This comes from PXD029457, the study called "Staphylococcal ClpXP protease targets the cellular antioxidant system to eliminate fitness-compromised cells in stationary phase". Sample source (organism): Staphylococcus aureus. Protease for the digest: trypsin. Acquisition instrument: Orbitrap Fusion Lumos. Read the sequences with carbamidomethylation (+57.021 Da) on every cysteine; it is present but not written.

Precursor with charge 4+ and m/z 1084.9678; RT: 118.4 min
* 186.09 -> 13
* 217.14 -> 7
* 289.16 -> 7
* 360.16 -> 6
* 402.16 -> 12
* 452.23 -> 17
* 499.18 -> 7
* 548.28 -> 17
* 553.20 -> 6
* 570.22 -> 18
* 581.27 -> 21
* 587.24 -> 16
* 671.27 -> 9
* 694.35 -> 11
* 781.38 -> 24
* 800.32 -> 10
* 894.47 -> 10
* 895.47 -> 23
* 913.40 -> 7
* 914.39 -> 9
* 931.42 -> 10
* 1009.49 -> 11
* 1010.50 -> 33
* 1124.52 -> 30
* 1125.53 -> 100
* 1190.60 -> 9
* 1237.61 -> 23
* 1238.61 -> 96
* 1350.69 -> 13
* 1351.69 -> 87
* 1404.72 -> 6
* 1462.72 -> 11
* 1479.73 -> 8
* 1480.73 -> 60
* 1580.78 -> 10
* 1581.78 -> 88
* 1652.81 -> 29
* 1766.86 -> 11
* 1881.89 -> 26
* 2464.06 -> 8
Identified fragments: 548.28 y4; 2464.06 y20; 360.16 b3; 217.14 a2
Best hit: MLDITFDSFEHDGTTYPVDYATFENDYEDNKDPEFR (confidence 0.60); something unlisted (confidence 0.40)
Neutral mass: 4335.842 Da
Probable second peptide in the scan: NATDNATELIDDLSLEYNR, 2+, precursor 1084.01. Ions: 186.09 b2; 289.16 y2; 402.16 b4; 452.23 y3; 581.27 y4; 587.24 b6; 694.35 y5; 781.38 y6; 894.47 y7; 1009.49 y8; 1124.52 y9; 1237.61 y10; 1350.69 y11; 1479.73 y12; 1580.78 y13